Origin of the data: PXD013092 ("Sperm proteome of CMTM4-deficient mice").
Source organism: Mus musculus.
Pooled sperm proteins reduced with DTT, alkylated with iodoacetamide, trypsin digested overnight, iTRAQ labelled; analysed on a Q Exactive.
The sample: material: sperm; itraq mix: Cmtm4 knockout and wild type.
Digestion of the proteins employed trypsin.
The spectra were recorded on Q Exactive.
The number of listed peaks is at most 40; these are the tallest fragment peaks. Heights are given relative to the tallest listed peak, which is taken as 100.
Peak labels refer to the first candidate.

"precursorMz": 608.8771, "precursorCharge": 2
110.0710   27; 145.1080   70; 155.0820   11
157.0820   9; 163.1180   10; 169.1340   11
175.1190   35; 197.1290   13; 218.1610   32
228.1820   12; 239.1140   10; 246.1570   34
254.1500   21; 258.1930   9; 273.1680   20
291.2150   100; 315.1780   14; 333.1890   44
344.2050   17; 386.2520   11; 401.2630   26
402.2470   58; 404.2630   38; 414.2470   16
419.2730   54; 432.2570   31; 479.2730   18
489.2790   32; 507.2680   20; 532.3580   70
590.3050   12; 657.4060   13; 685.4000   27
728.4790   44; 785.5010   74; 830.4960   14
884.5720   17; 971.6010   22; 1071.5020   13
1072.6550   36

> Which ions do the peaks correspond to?
145.1080 whole tag, 155.0820 internal GP, 169.1340 internal PV-CO, 197.1290 internal PV, 218.1610 a_1, 246.1570 b_1, 254.1500 internal VGP, 291.2150 y_1, 315.1780 b_2-H2O, 333.1890 b_2, 401.2630 y_2-H2O, 402.2470 y_2-NH3, 404.2630 a_3, 414.2470 b_3-H2O, 419.2730 y_2, 432.2570 b_3, 489.2790 b_4, 532.3580 y_3, 657.4060 a_6, 685.4000 b_6, 728.4790 y_5, 785.5010 y_6, 884.5720 y_7, 971.6010 y_8

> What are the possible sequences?
[+144.1021]-TSVGPVIQK[+144.1021]
Conf.: 99%

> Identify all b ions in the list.
b1, b2, b3, b4 and b6.